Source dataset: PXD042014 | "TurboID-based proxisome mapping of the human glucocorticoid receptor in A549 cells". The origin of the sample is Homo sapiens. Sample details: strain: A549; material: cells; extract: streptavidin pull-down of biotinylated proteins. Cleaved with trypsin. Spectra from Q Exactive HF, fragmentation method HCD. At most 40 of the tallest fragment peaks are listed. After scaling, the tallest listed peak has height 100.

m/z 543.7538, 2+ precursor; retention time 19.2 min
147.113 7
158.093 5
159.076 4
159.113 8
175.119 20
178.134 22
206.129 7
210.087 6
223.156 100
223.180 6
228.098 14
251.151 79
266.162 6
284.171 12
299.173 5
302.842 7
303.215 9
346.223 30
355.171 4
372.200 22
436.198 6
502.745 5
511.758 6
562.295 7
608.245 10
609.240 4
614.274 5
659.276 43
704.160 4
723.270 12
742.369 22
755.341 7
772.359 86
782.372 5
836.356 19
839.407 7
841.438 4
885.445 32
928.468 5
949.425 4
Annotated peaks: 175.119 = y1; 436.198 = y3; 608.245 = y5; 723.270 = y6; 836.356 = y7; 251.151 = b2; 158.093 = y1-17; 372.200 = y3-64; 659.276 = y6-64; 772.359 = y7-64; 885.445 = y8-64; 346.223 = b3-18; 223.156 = a2; 511.758 = prec-64^2
Matches: {"HLLN(+0.98)GDNM(+15.99)R": "confident"}
Chemical formula: C43H71N15O16S; Precursor error: +0.6 ppm; Explained intensity: 71%; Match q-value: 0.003; Source protein: Presequence protease, mitochondrial (PITRM1, Q5JRX3); Precursor neutral mass: 1085.493 Da